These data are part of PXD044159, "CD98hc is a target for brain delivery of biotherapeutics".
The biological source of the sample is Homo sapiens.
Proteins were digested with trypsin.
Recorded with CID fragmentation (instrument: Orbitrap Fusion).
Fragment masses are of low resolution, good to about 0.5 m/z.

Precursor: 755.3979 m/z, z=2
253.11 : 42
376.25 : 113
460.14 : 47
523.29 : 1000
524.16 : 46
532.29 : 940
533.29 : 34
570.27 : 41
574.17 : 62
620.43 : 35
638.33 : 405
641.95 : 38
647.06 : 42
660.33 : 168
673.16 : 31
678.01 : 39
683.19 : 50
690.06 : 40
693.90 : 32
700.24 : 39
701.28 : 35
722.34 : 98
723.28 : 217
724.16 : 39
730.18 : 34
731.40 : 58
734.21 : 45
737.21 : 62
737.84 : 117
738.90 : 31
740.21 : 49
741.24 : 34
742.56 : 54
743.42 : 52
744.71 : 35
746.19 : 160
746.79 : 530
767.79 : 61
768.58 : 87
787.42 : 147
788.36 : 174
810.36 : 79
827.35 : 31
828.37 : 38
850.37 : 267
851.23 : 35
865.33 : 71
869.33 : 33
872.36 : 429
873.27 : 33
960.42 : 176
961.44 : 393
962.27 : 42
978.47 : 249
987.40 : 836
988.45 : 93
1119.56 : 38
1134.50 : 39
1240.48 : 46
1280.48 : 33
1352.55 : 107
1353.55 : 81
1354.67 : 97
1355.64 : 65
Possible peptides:
#1 LRFDQPDDFK[TMT6plex] - almost certain
PTMs: a TMT 6/10/11-plex tag on K10; Formula: C66[13C]4H105N16[15N]O20; Calculated mass: 1508.7826 Da; Error: -0.9 ppm; Cleavages seen: 6 of 9; Protein match: Basement membrane-specific heparan sulfate proteoglycan core protein (HSPG2, P98160); Taxon: Homo sapiens; Stretches of unproven order: L1-R2, F3-D4, P6-D7
Assigned peaks: 376.25 y1+ | 523.29 y2+ | 638.33 y3+ | 850.37 y5+ | 978.47 y6+ | 1240.48 y8+ | 532.29 b4+ | 660.33 b5+ | 872.36 b7+ | 987.40 b8+ | 1134.50 b9+ | 960.42 y6-H2O+ | 961.44 y6-NH3+ | 253.11 b2-NH3+ | 746.79 p-H2O++ | 524.16 y2+ iso1 | 533.29 b4+ iso1 | 851.23 y5+ iso1 | 873.27 b7+ iso1 | 962.27 y6-NH3+ iso1 | 988.45 b8+ iso1